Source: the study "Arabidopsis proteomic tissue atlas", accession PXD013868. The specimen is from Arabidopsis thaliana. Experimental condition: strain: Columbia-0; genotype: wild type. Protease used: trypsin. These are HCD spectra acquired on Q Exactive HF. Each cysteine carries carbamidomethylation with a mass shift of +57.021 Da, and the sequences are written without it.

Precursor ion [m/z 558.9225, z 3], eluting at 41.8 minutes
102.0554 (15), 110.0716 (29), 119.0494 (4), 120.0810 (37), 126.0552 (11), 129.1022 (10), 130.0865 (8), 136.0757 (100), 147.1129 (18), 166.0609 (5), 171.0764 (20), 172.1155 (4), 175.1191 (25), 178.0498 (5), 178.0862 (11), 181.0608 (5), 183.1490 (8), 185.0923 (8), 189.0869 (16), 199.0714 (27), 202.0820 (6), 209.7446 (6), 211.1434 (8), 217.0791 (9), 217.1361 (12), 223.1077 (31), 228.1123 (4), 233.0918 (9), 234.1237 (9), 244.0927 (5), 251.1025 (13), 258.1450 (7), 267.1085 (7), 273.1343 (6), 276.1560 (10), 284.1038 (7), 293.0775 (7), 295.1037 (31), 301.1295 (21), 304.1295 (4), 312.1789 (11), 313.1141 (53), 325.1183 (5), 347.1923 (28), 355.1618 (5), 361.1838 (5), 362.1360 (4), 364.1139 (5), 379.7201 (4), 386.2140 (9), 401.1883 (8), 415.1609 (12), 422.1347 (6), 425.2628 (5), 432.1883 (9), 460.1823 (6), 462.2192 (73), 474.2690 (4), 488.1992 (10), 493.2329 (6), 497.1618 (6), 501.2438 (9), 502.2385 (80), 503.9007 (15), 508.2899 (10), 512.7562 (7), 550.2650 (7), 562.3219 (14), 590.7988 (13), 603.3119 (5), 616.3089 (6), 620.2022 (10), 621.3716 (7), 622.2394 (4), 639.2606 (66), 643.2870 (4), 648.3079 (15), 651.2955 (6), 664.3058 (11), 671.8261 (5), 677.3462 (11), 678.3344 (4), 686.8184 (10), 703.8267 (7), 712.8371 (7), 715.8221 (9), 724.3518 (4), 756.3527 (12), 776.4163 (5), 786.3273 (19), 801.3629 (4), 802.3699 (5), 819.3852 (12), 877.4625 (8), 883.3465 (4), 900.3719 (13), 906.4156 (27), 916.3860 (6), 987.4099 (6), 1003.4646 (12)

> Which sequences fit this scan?
YSEN(deam)GVM(ox)TVDHLHR [99%]

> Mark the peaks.
175.1191 y1; 312.1789 y2; 425.2628 y3; 562.3219 y4; 677.3462 y5; 776.4163 y6; 877.4625 y7; 512.7562 y8^2; 590.7988 y10^2; 648.3079 y11^2; 712.8371 y12^2; 756.3527 y13^2; 251.1025 b2; 616.3089 y11-CH4SO^2; 703.8267 y12-H2O^2; 724.3518 y13-CH4SO^2; 233.0918 b2-H2O; 362.1360 b3-H2O; 223.1077 a2; 102.0554 E immonium; 110.0716 H immonium; 136.0757 Y immonium

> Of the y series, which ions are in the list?
y1, y2, y3, y4, y5, y6, y7, y8, y10, y11, y12 and y13.